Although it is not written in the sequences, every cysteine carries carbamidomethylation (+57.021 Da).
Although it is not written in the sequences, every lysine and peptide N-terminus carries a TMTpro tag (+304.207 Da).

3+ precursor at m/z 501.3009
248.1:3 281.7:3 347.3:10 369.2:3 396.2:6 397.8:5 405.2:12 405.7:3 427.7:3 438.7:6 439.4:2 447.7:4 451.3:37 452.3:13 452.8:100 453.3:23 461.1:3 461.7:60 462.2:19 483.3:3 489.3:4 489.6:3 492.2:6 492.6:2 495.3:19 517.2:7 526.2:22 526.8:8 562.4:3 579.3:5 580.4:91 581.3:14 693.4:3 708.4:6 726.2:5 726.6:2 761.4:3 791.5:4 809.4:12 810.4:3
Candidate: QFGATIEK
ID confidence: 0.99
Monoisotopic mass: 1500.8797 Da; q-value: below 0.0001; Neutral mass: 1500.881 Da; Order taken from the database: Q1-A4, I6-E7
Interpreted peaks:
248.1 3 none
281.7 3 none
347.3 10 y3(2+)
369.2 3 none
396.2 6 none
397.8 5 y4(2+)
405.2 12 b5(2+)
405.7 3 none
427.7 3 none
438.7 6 none
439.4 2 none
447.7 4 none
451.3 37 y1
452.3 13 y1 isotope
452.8 100 b6-H2O(2+) or y6-H2O(2+)
453.3 23 none
461.1 3 none
461.7 60 b6(2+) or y6(2+)
462.2 19 none
483.3 3 none
489.3 4 none
489.6 3 none
492.2 6 none
492.6 2 none
495.3 19 p-H2O(3+)
517.2 7 none
526.2 22 b7(2+) or y7-H2O(2+)
526.8 8 none
562.4 3 none
579.3 5 none
580.4 91 y2 or b2
581.3 14 none
693.4 3 y3
708.4 6 b4
726.2 5 none
726.6 2 none
761.4 3 none
791.5 4 b5-H2O
809.4 12 b5
810.4 3 b5 isotope

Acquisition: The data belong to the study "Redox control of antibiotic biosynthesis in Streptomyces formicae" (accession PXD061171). The sample was obtained from Streptomyces formicae. Recorded for this sample: material: whole-cell biomass; medium: SFM agar; time: 5 days growth. Proteolysis was carried out with trypsin. Setup: Orbitrap Eclipse, CID. The fragment scans are low resolution (about ±0.5 m/z).